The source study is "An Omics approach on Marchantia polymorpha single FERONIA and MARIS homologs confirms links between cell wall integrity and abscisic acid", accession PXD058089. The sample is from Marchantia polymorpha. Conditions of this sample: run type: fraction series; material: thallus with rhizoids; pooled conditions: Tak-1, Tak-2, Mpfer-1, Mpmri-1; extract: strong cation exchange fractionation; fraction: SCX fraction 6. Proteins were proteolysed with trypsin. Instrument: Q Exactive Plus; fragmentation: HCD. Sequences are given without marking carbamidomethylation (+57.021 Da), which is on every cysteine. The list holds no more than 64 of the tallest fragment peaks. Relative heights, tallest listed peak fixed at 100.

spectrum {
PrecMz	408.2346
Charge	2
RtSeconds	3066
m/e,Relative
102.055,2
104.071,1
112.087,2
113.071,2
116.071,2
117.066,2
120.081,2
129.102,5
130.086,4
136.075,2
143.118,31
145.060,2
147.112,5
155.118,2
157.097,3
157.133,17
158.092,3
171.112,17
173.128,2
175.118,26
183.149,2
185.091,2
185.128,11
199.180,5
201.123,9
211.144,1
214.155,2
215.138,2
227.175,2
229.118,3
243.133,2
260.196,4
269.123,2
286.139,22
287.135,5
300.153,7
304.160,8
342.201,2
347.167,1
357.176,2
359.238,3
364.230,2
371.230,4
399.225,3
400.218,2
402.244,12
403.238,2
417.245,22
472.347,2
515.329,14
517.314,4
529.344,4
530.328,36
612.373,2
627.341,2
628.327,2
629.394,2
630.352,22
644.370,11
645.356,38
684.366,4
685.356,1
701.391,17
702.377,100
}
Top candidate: LGDLLER
Assignment confidence: 99%
Close rivals: none close
Modified residues: none | Calculated monoisotopic mass: 814.4549 Da | Mass error: -0.3 ppm | Share of listed intensity explained: 66% | Bond coverage: 6 of 6 | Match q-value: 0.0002 | Stretches of unproven order: none
Matched peaks:
175.118 → y1
304.160 → y2
417.245 → y3
530.328 → y4
645.356 → y5
702.377 → y6
171.112 → b2
286.139 → b3
399.225 → b4
158.092 → y1-NH3
287.135 → y2-NH3
400.218 → y3-NH3
627.341 → y5-H2O
628.327 → y5-NH3
684.366 → y6-H2O
685.356 → y6-NH3
143.118 → a2
371.230 → a4
199.180 → internal LL-CO
201.123 → internal DL-CO
215.138 → internal LE-CO
227.175 → internal LL
229.118 → internal DL
243.133 → internal LE
342.201 → internal DLL
102.055 → immonium E
112.087 → immonium R-NH3